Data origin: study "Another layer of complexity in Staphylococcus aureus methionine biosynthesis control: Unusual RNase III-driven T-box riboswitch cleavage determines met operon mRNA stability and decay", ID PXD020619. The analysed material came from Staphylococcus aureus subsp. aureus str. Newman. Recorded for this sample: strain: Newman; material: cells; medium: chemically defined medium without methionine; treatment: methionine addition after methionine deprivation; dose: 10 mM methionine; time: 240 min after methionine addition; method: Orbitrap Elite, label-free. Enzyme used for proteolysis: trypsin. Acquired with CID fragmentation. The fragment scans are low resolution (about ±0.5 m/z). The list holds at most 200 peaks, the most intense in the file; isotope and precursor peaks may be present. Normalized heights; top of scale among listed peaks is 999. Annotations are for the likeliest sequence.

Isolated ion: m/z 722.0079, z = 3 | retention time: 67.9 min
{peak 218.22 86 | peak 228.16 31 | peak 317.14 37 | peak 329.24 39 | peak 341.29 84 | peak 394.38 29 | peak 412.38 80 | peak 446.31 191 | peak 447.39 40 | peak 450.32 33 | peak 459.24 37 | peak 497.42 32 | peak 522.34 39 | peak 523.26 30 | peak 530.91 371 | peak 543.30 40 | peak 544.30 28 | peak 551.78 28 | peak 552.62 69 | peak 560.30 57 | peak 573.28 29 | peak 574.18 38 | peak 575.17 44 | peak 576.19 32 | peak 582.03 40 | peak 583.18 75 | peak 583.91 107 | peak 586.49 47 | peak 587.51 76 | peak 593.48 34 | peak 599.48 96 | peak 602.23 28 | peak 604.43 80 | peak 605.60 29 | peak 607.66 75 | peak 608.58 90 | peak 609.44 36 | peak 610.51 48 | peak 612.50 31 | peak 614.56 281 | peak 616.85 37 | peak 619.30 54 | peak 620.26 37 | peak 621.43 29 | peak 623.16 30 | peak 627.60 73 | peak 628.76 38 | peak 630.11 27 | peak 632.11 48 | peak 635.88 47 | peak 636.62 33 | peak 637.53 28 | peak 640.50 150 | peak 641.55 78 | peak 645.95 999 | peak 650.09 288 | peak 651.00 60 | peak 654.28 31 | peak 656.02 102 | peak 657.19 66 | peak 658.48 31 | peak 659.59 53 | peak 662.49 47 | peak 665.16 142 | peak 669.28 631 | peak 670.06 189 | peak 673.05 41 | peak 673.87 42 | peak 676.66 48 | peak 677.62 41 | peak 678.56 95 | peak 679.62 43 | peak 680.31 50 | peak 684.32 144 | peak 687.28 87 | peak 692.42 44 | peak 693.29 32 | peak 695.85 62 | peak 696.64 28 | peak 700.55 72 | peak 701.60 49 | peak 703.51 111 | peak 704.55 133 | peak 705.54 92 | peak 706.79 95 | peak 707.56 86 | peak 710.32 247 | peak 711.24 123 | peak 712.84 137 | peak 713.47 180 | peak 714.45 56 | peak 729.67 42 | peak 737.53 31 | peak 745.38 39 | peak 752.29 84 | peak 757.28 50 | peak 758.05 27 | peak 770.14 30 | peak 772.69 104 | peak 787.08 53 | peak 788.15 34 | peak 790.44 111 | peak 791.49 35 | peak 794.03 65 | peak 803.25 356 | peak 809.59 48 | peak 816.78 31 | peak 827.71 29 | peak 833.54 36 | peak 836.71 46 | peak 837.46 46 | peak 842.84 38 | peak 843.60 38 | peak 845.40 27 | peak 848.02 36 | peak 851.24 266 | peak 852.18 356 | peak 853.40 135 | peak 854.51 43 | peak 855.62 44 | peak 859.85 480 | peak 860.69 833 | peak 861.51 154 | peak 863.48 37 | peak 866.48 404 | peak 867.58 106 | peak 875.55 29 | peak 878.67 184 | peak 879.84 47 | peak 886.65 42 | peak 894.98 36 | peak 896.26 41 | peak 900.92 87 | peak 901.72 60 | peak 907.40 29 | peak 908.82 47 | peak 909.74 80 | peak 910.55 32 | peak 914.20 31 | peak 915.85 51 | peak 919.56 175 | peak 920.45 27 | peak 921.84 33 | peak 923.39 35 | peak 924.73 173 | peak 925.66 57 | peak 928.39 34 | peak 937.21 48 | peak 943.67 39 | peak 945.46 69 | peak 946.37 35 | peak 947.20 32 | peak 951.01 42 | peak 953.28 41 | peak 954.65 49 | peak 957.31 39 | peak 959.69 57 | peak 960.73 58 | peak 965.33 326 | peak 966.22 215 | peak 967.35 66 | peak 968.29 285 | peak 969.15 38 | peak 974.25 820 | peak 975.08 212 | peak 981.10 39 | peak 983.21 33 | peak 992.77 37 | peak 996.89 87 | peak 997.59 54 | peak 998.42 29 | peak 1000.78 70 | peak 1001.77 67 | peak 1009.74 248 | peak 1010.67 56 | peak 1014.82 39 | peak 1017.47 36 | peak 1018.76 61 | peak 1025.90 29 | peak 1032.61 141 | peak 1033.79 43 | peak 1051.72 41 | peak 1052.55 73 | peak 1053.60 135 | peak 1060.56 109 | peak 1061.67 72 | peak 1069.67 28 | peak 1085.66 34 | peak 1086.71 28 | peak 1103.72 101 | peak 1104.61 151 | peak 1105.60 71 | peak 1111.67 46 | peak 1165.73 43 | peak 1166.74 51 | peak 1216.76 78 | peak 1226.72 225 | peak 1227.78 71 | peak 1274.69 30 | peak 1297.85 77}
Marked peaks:
218.22	y2 +AK
446.31	y4 +VE
866.48	y8
1060.56	y9 +H[Carbamidomethyl]
530.91	y9++
599.48	y10++ +H
656.02	y11++ +L
803.25	y13++ +FF
860.69	y14++ +D
924.73	y15++ +K
968.29	y16++ +S
645.95	y16+++
684.32	y17+++ +D
317.14	b3 +NDS
560.30	b5 +KD
1104.61	b9
650.09	b10++ +H[Carbamidomethyl]
678.56	b11++ +G
752.29	b12++ +F
859.85	b14++ +TD
909.74	b15++ +V
974.25	b16++ +E
1009.74	b17++ +A
669.28	b11-H2O++
965.33	b16-H2O++ or b16-NH3++
447.39	y4 M+1
867.58	y8 M+1
1061.67	y9 M+1
1105.60	b9 M+1
Possible identities:
* NDSKDFFLHH[Carbamidomethyl]GFTDVEAK	0.90
Modifications: carbamidomethylation on H10
Error: -0.1 ppm
Intensity explained: 41%
Backbone bonds with an ion: 15 of 17
Observed mass: 2163.002 Da
Stretches of unproven order: T13-D14